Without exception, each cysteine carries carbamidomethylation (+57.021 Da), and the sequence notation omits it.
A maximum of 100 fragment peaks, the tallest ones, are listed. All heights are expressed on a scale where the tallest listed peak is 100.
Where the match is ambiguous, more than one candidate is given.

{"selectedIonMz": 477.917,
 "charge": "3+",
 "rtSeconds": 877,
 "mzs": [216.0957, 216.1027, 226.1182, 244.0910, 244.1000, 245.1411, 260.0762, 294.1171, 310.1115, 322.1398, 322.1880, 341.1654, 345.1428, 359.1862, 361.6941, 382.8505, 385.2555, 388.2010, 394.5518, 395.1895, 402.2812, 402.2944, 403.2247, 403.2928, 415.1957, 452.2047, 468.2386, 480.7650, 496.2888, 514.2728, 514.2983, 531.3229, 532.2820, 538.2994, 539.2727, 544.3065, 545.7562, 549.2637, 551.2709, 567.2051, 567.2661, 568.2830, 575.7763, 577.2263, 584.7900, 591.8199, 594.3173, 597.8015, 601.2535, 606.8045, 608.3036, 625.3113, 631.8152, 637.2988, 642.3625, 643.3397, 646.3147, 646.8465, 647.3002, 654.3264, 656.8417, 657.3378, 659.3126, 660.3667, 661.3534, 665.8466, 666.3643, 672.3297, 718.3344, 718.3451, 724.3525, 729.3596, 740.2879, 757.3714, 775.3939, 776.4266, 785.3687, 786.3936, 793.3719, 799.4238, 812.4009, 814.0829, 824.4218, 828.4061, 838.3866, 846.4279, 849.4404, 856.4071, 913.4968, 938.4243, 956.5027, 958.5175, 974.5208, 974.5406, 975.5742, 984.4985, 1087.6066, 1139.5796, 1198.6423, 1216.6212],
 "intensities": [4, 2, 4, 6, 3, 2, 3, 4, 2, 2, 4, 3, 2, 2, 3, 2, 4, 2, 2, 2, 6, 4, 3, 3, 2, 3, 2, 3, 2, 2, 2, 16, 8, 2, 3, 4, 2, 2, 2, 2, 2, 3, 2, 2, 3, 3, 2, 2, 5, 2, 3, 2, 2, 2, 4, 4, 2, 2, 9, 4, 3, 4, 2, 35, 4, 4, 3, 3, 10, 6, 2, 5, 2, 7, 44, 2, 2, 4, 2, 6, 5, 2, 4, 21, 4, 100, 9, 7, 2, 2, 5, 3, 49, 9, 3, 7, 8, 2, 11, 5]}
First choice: TNELKADEERVK [99%]
Elemental formula: C59H102N18O23 | Calculated monoisotopic mass: 1430.7365 Da | Cleavages seen: 9 of 11 | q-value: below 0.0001 | From protein: Trigger factor (tig, P0A851) | Protein's organism: Escherichia coli | Precursor neutral mass: 1430.729 Da | Stretches of unproven order: R10-K12
Interpreted peaks: y3+ at 402.2812, y4+ at 531.3229, y5+ at 660.3667, y6+ at 775.3939, y6++ at 388.2010, y7+ at 846.4279, y8+ at 974.5208, y9+ at 1087.6066, y9++ at 544.3065, y11++ at 665.8466, b2+ at 216.0957, b3+ at 345.1428, y3-NH3+ at 385.2555, y4-NH3+ at 514.2983, y5-H2O+ at 642.3625, y5-NH3+ at 643.3397, y6-H2O+ at 757.3714, y7-H2O+ at 828.4061, y8-H2O+ at 956.5027, y10-H2O+ at 1198.6423, y11-H2O++ at 656.8417, y11-NH3++ at 657.3378, b10-H2O++ at 584.7900, internal NE at 244.0910

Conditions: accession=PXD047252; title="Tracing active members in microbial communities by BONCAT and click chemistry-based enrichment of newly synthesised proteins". Species listed for the study: Saccharomyces cerevisiae and Escherichia coli str. K-12 substr. W3110. The sample was digested using trypsin. The instrument was Bruker Daltonics timsTOF series.